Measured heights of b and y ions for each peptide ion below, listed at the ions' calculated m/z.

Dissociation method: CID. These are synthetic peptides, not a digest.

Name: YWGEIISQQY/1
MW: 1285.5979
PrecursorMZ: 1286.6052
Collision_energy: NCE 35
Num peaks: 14
407.171 1 b3
438.198 2 y3
525.230 5 y4
536.214 8 b4
638.314 20 y5
649.298 22 b5
751.398 9 y6
762.382 47 b6
849.414 14 b7
880.441 3 y7
937.463 12 y8
977.473 45 b8
1105.531 100 b9
1123.542 8 y9

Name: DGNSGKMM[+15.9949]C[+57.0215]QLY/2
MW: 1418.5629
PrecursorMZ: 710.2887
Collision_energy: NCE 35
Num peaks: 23
287.099 1 b3
295.165 6 y2
374.131 3 b4
423.224 2 y3
431.152 1 b5
499.180 2 b9²⁺
559.247 6 b6
563.210 21 b10²⁺
567.243 4 y9²⁺
583.254 8 y4
619.752 100 b11²⁺
624.265 2 y10²⁺
652.775 12 y11²⁺
690.288 7 b7
730.290 3 y5
837.323 11 b8
861.330 4 y6
989.425 2 y7
997.354 4 b9
1046.447 4 y8
1125.412 12 b10
1133.479 3 y9
1238.496 2 b11

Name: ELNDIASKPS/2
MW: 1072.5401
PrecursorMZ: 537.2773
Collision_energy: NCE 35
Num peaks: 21
203.103 48 y2
243.134 11 b2
331.198 21 y3
357.177 3 b3
359.193 1 y7²⁺
416.214 6 y8²⁺
418.230 39 y4
436.230 19 b8²⁺
472.204 15 b4
472.756 7 y9²⁺
484.756 72 b9²⁺
489.267 100 y5
585.288 18 b5
602.351 13 y6
656.325 13 b6
717.378 31 y7
743.357 28 b7
831.421 48 y8
871.452 62 b8
944.505 1 y9
968.505 4 b9

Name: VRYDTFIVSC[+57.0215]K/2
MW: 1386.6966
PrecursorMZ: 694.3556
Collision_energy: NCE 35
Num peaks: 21
256.177 4 b2
303.668 2 y5²⁺
307.143 23 y2
394.175 52 y3
448.237 2 b7²⁺
493.244 36 y4
497.771 2 b8²⁺
534.267 45 b4
541.287 2 b9²⁺
606.328 14 y5
635.315 4 b5
644.821 2 y10²⁺
753.396 6 y6
782.383 23 b6
854.444 36 y7
895.467 70 b7
969.471 3 y8
994.536 100 b8
1081.568 33 b9
1132.534 14 y9
1241.598 12 b10